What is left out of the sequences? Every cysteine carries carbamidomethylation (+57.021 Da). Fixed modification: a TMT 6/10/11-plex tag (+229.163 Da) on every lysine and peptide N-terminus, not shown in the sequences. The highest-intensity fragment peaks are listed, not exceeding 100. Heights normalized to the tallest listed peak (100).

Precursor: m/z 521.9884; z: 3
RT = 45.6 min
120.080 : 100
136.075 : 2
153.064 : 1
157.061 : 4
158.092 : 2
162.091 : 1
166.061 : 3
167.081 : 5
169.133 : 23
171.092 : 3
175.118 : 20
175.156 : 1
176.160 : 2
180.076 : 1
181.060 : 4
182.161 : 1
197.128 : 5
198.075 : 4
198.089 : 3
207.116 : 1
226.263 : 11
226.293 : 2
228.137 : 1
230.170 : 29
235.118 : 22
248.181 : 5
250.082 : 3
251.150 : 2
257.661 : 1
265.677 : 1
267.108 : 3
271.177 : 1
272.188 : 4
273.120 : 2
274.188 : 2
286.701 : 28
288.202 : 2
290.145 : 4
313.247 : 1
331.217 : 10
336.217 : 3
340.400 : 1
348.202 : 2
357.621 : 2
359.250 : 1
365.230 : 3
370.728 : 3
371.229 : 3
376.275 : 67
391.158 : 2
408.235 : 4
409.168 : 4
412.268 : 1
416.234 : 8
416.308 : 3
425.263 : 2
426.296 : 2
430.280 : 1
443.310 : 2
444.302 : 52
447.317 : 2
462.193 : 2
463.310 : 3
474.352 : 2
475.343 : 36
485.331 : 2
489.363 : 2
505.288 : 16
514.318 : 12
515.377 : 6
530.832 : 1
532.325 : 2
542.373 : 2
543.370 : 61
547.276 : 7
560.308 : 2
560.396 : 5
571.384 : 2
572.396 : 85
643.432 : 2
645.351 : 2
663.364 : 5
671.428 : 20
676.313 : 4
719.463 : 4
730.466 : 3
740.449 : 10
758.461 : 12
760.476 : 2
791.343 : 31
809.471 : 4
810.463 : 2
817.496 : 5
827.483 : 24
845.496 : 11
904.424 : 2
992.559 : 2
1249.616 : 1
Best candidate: TIVQSSFPVK (99%)
Mods: only the fixed ones
Molecular formula: C67[13C]8H124N14[15N]2O19
Mass error: -0.3 ppm
Intensity explained: 68%
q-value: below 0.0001
Source protein: Integrator complex subunit 8 (INTS8, Q75QN2)
Location: 153-162
Precursor neutral mass: 1562.943 Da
Residues whose order the peaks leave open: none
Annotation: 120.080: Imm-F, 169.133: int PV-CO, 197.128: int PV, 230.170: tag ion, 286.701: y3++, 331.217: b1, 359.250: y1-NH3, 376.275: y1, 416.308: a2, 444.302: b2, 475.343: y2, 515.377: a3, 543.370: b3, 572.396: y3, 643.432: a4, 671.428: b4, 719.463: y4, 730.466: a5, 740.449: b5-H2O, 758.461: b5, 817.496: a6, 827.483: b6-H2O, 845.496: b6, 992.559: b7

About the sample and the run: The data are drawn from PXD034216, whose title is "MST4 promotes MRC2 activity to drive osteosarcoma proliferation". Sample source (organism): Homo sapiens. Experimental condition: strain: SaOS-2; material: osteosarcoma cells; tmt mix: MST4 overexpression and empty vector control, three replicates each. Proteins were digested with trypsin. Instrument: Orbitrap Fusion (fragmentation by HCD).